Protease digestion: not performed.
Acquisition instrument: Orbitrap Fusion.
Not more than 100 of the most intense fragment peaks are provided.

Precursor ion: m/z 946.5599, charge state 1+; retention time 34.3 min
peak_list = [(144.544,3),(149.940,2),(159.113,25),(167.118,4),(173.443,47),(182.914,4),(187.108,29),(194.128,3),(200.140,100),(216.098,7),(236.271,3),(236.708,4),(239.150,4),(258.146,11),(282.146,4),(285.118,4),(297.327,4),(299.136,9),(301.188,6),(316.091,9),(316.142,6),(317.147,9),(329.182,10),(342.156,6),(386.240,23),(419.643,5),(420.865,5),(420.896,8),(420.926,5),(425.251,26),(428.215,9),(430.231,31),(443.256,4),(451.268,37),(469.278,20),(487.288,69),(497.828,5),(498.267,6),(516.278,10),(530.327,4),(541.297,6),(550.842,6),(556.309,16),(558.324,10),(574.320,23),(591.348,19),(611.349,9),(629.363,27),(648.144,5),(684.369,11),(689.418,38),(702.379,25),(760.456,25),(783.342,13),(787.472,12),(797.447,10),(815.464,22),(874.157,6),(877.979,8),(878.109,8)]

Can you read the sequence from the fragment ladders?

The precursor, m/z 946.5599 with charge state 1+, has neutral mass 945.553 Da.

Beginning at a proton (1.007), read the b ions from the N-terminus:
b2 187.108: +186.101 = perhaps S + V (order unknown)
b3 258.146: +71.038 = A
b4 386.240: +128.094 = K
b5 487.288: +101.048 = T
b6 574.320: +87.032 = S
b7 702.379: +128.059 = Q
b8 815.464: +113.085 = L/I
Gap from the last b ion to MH+ - H2O: 113.09 = L/I

Combined: <186.101>AKTSQLL. These steps give only the mass of each gap. Leu and Ile weigh the same, so both are written L.

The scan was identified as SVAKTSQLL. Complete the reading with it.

186.101 Da is SV, whose residues add up to 186.100.
Its calculated mass is 945.549 Da, and the precursor gives 945.553.

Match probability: 99%
What each peak is:
* 487.29 = b5
* 689.42 = y6
* 430.23 = internal-TSQL
* 187.11 = b2
* 760.46 = y7
* 702.38 = b7
* 159.11 = a2
* 386.24 = b4
* 574.32 = b6
* 815.46 = b8
* 469.28 = b5-H2O
* 556.31 = b6-H2O
* 787.47 = a8
* 684.37 = b7-H2O
* 258.15 = b3
* 797.45 = b8-H2O
* 329.18 = internal-SQL
* 299.14 = internal-TSQ-H2O
* 317.15 = internal-TSQ
* 301.19 = internal-AKT